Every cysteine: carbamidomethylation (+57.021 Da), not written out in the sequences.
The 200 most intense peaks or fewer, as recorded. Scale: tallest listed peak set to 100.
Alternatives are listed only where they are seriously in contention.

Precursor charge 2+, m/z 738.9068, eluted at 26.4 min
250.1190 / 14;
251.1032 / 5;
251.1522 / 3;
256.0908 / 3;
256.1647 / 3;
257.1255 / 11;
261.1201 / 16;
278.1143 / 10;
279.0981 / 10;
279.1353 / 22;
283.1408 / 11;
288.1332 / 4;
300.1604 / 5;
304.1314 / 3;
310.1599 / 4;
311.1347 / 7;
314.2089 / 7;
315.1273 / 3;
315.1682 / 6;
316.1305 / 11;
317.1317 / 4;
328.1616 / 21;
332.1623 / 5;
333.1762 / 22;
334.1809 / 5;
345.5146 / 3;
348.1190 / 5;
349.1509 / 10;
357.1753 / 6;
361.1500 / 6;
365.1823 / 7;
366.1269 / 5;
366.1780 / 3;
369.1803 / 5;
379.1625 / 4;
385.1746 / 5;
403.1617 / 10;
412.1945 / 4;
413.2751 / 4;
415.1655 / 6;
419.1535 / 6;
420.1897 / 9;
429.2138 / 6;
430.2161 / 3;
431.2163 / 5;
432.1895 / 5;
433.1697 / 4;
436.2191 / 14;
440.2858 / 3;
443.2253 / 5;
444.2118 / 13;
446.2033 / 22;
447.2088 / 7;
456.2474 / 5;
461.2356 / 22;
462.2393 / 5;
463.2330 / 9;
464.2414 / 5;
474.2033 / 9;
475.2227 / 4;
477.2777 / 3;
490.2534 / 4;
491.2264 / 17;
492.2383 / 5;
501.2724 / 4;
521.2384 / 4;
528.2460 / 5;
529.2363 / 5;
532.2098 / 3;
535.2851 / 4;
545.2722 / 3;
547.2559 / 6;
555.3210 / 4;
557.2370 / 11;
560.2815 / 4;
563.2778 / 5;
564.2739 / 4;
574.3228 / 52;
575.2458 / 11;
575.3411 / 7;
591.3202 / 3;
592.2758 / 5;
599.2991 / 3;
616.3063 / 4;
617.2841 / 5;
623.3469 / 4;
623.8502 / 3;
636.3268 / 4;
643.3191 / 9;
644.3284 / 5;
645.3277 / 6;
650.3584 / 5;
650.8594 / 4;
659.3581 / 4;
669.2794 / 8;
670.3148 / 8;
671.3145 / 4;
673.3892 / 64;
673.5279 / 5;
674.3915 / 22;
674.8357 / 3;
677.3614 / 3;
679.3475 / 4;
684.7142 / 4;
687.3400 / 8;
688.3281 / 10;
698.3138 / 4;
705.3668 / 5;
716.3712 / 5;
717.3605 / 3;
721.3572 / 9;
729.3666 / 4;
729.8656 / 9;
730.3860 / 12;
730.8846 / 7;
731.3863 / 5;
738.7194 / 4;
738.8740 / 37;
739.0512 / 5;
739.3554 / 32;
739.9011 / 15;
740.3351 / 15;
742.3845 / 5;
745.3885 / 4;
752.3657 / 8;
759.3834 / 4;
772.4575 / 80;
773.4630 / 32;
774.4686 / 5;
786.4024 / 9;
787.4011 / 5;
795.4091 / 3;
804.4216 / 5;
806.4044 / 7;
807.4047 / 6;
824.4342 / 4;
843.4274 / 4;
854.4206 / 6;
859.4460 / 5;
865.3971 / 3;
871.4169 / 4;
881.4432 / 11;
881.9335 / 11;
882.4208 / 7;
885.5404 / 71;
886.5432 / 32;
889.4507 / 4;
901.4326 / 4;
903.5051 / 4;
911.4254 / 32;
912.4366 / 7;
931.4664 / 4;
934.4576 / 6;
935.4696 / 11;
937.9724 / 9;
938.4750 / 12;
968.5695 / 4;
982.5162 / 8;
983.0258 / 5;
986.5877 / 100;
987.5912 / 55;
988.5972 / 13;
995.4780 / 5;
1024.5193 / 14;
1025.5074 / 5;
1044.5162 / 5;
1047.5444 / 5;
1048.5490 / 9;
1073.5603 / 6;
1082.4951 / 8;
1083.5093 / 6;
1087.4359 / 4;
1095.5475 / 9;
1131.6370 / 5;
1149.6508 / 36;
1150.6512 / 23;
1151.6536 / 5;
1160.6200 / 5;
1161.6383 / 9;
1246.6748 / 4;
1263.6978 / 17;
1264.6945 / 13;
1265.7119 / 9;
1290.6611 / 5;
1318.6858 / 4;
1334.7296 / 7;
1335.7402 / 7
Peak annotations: 986.5877: y9; 772.4575: y7; 885.5404: y8; 673.3892: y6; 987.5912: y9 M+1; 574.3228: y5; 1149.6508: y10; 886.5432: y8 M+1; 773.4630: y7 M+1; 1150.6512: y10 M+1; 461.2356: y4; 674.3915: y6 M+1; 333.1762: y3; 328.1616: b4; 1263.6978: y11; 491.2264: b5; 250.1190: internal-NY-CO; 988.5972: y9 M+2; 1264.6945: y11 M+1; 444.2118: y4-NH3; 730.3860: precursor-NH3++; 257.1255: internal-AAN; 575.2458: b6-NH3; 278.1143: internal-NY; 688.3281: b7-NH3; 349.1509: internal-ANY; 463.2330: a5; 474.2033: b5-NH3; 420.1897: internal-AANY; 687.3400: b7-H2O; 1334.7296: y12; 311.1347: b4-NH3; 730.8846: precursor-NH3++ M+1; 314.2089: internal-TLV; 1335.7402: y12 M+1; 315.1682: y3-H2O; 361.1500: internal-NYT-H2O; 357.1753: internal-LQD; 1151.6536: y10 M+2; 456.2474: internal-VLQD; 774.4686: y7 M+2; 443.2253: y4-H2O; 1131.6370: y10-H2O; 334.1809: y3 M+1; 592.2758: b6; 731.3863: precursor-NH3++ M+2; 804.4216: b8; 462.2393: y4 M+1; 623.3469: y11-H2O++; 659.3581: y12-NH3++; 1246.6748: y11-NH3; 564.2739: a6; 968.5695: y9-H2O; 379.1625: internal-NYT; 413.2751: internal-TLVV; 315.1273: internal-QDA; 623.8502: y11-H2O++ M+1; 440.2858: internal-VVLQ
Call: AAANYTLVVLQDAK
P(correct): 0.99
Mods: none; Calculated mass: 1475.7984 Da; Precursor mass error: +0.4 ppm; Matched intensity: 52%; Backbone bonds with an ion: 10 of 13; Precursor neutral mass: 1475.799 Da; Residues the ladder does not order: D12-K14
Further peaks fit a co-eluting peptide: WELLQQVDTSTR, charge 2, m/z 738.38; its peaks: 316.1305: b2; 429.2138: b3; 806.4044: y7; 934.4576: y8; 1047.5444: y9; 1160.6200: y10

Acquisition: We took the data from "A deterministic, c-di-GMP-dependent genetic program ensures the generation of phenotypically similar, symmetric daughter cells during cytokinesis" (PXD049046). This sample is of Myxococcus xanthus origin. Recorded for this sample: material: cells; treatment: biotin 100 µM and cephalexin 35 µg/ml; time: 4 h; medium: 1% CTT liquid medium; extract: streptavidin enrichment of biotinylated proteins, on-bead tryptic digest. Protease: trypsin. Acquisition: HCD on Orbitrap Exploris 480.